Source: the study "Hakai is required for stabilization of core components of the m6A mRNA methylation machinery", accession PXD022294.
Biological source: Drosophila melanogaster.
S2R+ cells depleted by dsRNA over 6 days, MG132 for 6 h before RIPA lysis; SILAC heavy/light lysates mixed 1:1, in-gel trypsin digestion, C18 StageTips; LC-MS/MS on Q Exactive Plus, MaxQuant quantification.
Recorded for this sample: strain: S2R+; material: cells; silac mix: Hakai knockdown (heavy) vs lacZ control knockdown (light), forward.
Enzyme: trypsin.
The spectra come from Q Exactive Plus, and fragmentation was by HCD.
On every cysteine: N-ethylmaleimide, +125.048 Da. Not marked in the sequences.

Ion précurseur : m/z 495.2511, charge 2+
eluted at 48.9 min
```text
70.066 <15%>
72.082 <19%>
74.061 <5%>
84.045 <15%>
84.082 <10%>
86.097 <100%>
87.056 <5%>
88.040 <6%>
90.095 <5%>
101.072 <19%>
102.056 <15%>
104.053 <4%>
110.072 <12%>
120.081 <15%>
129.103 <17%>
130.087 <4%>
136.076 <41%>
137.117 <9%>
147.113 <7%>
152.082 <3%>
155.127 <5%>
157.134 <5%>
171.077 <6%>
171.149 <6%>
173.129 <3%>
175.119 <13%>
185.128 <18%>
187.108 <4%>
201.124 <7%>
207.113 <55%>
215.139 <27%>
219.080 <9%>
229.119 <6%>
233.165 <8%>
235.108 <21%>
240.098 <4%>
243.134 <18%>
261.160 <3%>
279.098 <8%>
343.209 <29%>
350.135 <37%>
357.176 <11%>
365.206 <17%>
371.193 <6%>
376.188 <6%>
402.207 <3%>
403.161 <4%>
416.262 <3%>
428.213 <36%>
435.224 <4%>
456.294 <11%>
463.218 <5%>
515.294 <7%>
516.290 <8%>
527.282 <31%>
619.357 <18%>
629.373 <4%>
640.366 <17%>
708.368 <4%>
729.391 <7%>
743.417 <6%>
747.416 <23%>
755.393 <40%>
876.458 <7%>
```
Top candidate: AYDLVAGDR[+10.0083]
Confidence in the match: very strong
Explained intensity: 52%; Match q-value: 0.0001; Observed mass: 988.488 Da
Labelled peaks: 72.08 is immonium V, 86.10 is immonium L/I, 88.04 is immonium D, 136.08 is immonium Y, 185.13 is y(1), 201.12 is int DL-CO, 207.11 is a(2), 229.12 is int DL, 235.11 is b(2), 279.10 is int YD, 350.14 is b(3), 357.18 is y(3), 428.21 is y(4), 435.22 is a(4), 463.22 is b(4), 527.28 is y(5), 640.37 is y(6), 755.39 is y(7)